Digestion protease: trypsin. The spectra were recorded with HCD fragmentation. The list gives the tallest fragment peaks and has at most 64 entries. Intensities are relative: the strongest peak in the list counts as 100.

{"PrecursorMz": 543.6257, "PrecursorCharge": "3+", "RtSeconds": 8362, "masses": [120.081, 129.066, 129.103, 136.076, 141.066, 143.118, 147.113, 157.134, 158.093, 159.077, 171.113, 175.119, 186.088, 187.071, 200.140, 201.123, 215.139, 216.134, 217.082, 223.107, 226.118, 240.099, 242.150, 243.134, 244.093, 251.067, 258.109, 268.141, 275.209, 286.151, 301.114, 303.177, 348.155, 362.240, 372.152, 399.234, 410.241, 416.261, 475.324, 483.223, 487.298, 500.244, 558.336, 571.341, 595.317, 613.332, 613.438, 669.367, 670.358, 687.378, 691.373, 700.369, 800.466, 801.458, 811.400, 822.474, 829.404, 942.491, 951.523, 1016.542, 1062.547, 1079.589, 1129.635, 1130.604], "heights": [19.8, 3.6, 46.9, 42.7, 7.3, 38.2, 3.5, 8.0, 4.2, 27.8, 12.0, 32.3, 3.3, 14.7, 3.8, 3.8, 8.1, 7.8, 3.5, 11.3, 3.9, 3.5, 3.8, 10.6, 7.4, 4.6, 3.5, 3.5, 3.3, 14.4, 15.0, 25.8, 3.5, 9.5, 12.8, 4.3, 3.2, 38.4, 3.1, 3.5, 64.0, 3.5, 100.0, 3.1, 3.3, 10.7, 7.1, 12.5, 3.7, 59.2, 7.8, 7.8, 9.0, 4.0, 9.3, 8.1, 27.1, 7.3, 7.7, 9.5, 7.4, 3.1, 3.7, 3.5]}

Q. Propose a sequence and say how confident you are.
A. DANAKLSELEAALQR (confidence 99%)

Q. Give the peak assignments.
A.
* 175.119 = y1
* 303.177 = y2
* 416.261 = y3
* 487.298 = y4
* 558.336 = y5
* 687.378 = y6
* 800.466 = y7
* 1016.542 = y9
* 187.071 = b2
* 301.114 = b3
* 372.152 = b4
* 500.244 = b5
* 613.332 = b6
* 700.369 = b7
* 829.404 = b8
* 942.491 = b9
* 158.093 = y1-NH3
* 286.151 = y2-NH3
* 399.234 = y3-NH3
* 669.367 = y6-H2O
* 670.358 = y6-NH3
* 483.223 = b5-NH3
* 595.317 = b6-H2O
* 811.400 = b8-H2O
* 159.077 = a2
* 186.088 = int AN
* 200.140 = int AK
* 201.123 = int LS
* 215.139 = int EL-CO
* 217.082 = int SE
* 242.150 = int LQ
* 243.134 = int EL

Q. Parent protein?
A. Keratin, type II cytoskeletal 8 (KRT8, P05787), residues 348 to 362.